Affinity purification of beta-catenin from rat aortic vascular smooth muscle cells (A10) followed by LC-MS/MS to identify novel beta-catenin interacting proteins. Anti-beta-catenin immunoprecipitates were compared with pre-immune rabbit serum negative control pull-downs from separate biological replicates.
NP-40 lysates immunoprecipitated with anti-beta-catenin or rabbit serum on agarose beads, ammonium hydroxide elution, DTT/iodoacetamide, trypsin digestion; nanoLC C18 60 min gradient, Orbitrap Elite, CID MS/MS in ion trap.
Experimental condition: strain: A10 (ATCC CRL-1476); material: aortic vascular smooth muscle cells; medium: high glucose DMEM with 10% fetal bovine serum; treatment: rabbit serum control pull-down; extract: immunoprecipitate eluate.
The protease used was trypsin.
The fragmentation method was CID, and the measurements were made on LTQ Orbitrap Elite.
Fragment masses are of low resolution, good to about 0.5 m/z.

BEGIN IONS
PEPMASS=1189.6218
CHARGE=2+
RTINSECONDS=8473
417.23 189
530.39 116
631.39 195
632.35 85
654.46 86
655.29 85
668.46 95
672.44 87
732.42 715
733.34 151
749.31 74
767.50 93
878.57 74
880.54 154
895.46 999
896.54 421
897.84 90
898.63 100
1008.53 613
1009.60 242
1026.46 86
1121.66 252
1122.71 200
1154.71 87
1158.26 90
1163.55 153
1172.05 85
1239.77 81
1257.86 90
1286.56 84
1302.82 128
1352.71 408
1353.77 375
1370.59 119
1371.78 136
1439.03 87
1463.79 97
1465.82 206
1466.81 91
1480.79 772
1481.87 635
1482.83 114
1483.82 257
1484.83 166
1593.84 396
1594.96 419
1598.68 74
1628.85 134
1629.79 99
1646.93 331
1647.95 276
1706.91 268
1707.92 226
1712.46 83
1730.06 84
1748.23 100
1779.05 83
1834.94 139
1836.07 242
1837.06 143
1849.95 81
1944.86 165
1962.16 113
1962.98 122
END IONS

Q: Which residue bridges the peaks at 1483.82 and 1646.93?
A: Gap: 163.11 | Match: tyrosine (Y) | Residue mass: 163.06

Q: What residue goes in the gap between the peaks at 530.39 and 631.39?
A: Here the gap is 101.00, a match for threonine (T) with its residue mass of 101.05.

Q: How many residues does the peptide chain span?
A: 22 residues in total.

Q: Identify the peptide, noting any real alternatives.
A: LSEDVGALIQC[Carbamidomethyl]ALLYTTIGGQR (99%)

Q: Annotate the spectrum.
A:
417.23	y4
530.39	y5
631.39	y6
632.35	y6 M+1
654.46	b7-H2O
672.44	b7
732.42	y7
733.34	y7 M+1
767.50	b8-H2O
878.57	y8-NH3
880.54	b9-H2O
895.46	y8
896.54	y8 M+1
898.63	b9
1008.53	y9
1026.46	b10
1121.66	y10
1122.71	y10 M+1
1352.71	y12
1353.77	y12 M+1
1370.59	b13
1463.79	y13-NH3
1465.82	b14-H2O
1480.79	y13
1481.87	y13 M+1
1483.82	b14
1484.83	b14 M+1
1593.84	y14
1594.96	y14 M+1
1628.85	b15-H2O
1646.93	b15
1647.95	b15 M+1
1706.91	y15
1707.92	y15 M+1
1834.94	y17
1962.16	b18
1962.98	b18 M+1